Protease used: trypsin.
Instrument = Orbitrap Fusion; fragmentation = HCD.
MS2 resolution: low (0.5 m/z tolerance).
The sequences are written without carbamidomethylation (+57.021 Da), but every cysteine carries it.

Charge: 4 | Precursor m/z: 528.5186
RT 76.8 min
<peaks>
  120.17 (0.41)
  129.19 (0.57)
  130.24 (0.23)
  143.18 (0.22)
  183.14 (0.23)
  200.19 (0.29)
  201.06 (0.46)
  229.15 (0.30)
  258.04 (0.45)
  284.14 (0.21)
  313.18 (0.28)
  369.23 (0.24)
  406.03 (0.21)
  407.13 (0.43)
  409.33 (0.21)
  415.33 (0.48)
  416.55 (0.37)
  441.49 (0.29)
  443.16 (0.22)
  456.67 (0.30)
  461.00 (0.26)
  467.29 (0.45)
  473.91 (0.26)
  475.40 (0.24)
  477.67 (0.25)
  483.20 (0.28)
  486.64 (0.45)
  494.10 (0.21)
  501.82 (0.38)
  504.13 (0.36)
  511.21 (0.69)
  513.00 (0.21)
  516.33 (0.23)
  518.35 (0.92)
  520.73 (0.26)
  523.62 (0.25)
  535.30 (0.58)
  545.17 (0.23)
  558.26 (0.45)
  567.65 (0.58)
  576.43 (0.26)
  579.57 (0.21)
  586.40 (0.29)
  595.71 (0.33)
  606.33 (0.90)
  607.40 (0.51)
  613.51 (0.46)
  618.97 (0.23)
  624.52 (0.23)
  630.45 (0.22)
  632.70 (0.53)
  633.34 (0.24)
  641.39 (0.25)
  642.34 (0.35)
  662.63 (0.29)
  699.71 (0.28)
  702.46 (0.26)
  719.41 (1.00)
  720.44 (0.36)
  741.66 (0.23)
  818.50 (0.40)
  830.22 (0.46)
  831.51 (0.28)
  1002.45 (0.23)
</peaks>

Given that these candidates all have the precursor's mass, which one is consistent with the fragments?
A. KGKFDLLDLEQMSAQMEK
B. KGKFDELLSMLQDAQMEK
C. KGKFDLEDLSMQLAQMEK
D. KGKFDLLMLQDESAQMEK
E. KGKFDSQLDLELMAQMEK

C, that is, KGKFDLEDLSMQLAQMEK.

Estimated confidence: 0.99
Fragment matches: y3 at 407.13; y4 at 535.30; y5 at 606.33; y6 at 719.41; b5 at 576.43; b7 at 818.50; b8(2+) at 467.29; b10(2+) at 567.65; b11(2+) at 632.70; y1-H2O at 129.19; immonium F at 120.17; y6+i at 720.44